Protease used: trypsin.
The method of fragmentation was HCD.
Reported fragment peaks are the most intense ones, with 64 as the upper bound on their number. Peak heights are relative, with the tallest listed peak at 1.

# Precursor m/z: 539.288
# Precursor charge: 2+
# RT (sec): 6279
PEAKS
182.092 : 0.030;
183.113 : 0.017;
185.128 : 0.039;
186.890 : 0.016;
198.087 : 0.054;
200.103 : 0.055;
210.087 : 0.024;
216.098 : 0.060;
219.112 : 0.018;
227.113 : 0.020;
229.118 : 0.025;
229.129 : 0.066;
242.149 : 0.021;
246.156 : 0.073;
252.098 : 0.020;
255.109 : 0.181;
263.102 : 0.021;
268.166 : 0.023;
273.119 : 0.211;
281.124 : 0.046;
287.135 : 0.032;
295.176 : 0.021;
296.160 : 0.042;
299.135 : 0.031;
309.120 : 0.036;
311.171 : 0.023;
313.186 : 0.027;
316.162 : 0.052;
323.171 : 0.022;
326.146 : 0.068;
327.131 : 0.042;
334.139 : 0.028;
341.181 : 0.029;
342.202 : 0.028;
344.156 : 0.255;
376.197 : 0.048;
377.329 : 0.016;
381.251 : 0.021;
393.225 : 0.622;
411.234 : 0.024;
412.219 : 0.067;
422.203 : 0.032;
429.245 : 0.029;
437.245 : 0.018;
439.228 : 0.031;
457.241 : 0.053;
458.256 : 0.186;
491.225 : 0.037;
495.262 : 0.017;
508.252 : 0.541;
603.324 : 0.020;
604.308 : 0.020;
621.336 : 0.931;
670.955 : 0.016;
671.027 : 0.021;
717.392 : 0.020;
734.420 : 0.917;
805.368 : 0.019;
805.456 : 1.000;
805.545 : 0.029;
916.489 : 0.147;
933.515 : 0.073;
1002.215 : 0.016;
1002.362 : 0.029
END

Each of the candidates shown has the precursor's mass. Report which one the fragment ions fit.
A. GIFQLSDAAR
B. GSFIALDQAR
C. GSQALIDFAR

Option: C; peptide: GSQALIDFAR. Matched b and y ions by option: 1 for A, 2 for B and 11 for C.

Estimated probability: 99%
What each peak is: {"805.456": "y7", "621.336": "y5", "734.420": "y6", "393.225": "y3", "508.252": "y4", "344.156": "b4", "273.119": "b3", "458.256": "y8-H2O++", "255.109": "b3-H2O", "916.489": "y8-NH3", "246.156": "y2", "933.515": "y8", "326.146": "b4-H2O", "229.129": "y2-NH3", "216.098": "int. SQ", "200.103": "int. QA", "198.087": "int. SQ-H2O", "457.241": "b5", "316.162": "a4", "376.197": "y3-NH3", "327.131": "b4-NH3", "185.128": "int. AL", "491.225": "y4-NH3", "287.135": "int. SQA", "439.228": "b5-H2O", "429.245": "a5", "334.139": "int. DFA", "342.202": "int. LID", "313.186": "int. QAL", "229.118": "int. ID", "311.171": "y5++", "263.102": "int. DF", "717.392": "y6-NH3", "604.308": "y5-NH3", "603.324": "y5-H2O", "219.112": "int. FA"}